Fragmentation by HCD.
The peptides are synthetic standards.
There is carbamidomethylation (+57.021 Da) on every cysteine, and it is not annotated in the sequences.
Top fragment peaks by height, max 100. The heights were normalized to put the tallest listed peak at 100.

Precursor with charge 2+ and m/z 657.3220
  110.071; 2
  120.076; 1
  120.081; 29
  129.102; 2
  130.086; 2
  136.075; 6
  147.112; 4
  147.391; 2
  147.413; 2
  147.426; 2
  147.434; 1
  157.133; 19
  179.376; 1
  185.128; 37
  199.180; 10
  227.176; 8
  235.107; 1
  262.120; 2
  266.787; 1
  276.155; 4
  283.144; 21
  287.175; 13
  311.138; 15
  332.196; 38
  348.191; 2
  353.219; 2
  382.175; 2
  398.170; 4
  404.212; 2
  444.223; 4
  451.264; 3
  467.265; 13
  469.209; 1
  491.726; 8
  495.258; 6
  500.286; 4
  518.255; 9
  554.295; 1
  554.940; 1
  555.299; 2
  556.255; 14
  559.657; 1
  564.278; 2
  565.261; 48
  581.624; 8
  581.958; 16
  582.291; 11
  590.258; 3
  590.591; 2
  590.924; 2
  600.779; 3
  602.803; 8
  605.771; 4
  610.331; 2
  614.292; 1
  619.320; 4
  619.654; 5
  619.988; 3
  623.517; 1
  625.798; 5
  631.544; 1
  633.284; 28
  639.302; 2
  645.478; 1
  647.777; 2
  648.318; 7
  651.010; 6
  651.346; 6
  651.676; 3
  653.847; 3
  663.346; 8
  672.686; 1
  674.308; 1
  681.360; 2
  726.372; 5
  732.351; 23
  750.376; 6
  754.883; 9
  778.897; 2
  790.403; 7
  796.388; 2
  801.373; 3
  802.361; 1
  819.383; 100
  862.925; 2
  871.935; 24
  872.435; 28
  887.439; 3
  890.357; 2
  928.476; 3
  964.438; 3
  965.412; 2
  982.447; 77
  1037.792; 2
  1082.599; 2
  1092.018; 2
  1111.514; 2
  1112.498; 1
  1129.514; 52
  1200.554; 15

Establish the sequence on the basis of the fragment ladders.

Precursor: m/z 657.3220; charge: 2+; neutral mass: 1312.629 Da.

Stepping through the y ions from the C-terminus, beginning from water plus a proton (19.018):
y1 147.112: +128.094 = K
y2 276.155: +129.043 = E
y3 404.212: +128.057 = Q
y4 518.255: +114.043 = N
y5 633.284: +115.029 = D
y6 732.351: +99.067 = V
y7 819.383: +87.032 = S
y8 982.447: +163.064 = Y
y9 1129.514: +147.067 = F
y10 1200.554: +71.040 = A
Last y ion to MH+: 113.08 = L/I

b ladder (N-terminus first), start = proton (1.007):
b2 185.128: +184.121 = a gap consistent with A + L/I
b3 332.196: +147.068 = F
b4 495.258: +163.062 = Y
b5 582.291: +87.033 = S
b6 681.360: +99.069 = V
b7 796.388: +115.028 = D

Match = LAFYSVDNQEK, mass (calc.) = 1312.630 Da. Note that the steps do not separate L from I.

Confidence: high, 99%
What each peak is: 147.11 (y1+); 276.16 (y2+); 404.21 (y3+); 518.26 (y4+); 633.28 (y5+); 732.35 (y6+); 819.38 (y7+); 982.45 (y8+); 491.73 (y8++); 1129.51 (y9+); 565.26 (y9++); 1200.55 (y10+); 600.78 (y10++); 185.13 (b2+); 332.20 (b3+); 495.26 (b4+); 582.29 (b5+); 681.36 (b6+); 796.39 (b7+); 129.10 (y1-H2O+); 130.09 (y1-NH3+); 801.37 (y7-H2O+); 802.36 (y7-NH3+); 964.44 (y8-H2O+); 965.41 (y8-NH3+); 1111.51 (y9-H2O+); 556.26 (y9-H2O++); 564.28 (b5-H2O+); 663.35 (b6-H2O+); 157.13 (a2+); 467.27 (a4+); 554.30 (a5+); 648.32 (precursor-H2O++); 283.14 (int FY-CO); 311.14 (int FY); 382.18 (int AFY); 398.17 (int FYS); 469.21 (int AFYS); 120.08 (immonium F); 136.08 (immonium Y)